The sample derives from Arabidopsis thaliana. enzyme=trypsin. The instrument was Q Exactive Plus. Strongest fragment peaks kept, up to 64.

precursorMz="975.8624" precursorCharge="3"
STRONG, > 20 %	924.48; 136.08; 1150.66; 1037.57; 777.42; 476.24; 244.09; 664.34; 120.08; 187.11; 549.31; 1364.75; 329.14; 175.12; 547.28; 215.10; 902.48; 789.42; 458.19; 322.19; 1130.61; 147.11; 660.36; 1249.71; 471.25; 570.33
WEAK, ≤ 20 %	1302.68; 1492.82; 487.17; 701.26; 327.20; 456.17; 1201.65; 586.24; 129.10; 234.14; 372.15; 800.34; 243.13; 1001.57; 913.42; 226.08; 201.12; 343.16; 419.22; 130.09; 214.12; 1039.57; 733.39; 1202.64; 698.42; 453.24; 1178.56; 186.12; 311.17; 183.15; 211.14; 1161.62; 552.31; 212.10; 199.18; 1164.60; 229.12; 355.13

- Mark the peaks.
  147.11 y(1)
234.14 y(2)
419.22 y(4)
476.24 y(5)
547.28 y(6)
660.36 y(7)
789.42 y(8)
902.48 y(9)
1001.57 y(10)
1130.61 y(11)
1201.65 y(12)
1302.68 y(13)
471.25 b(6)
570.33 b(7)
733.39 b(8)
130.09 y(1)-NH3
1037.57 y(20)-H2O 2+
311.17 b(4)-H2O
453.24 b(6)-H2O
552.31 b(7)-H2O
129.10 a(2)
136.08 Imm-Y

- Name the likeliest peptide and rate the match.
  VGATAAVYTASILEYLTAEVLELAGNASK (0.90)
Another precursor seems to contribute: DVNEQDVLLFIDNIFR (2+), giving y(1) 175.12, b(2) 215.10, y(2) 322.19, b(3) 329.14, b(4) 458.19, y(4) 549.31, y(5) 664.34, y(6) 777.42, b(7) 800.34, b(8) 913.42, y(9) 1150.66, y(11) 1364.75, y(12) 1492.82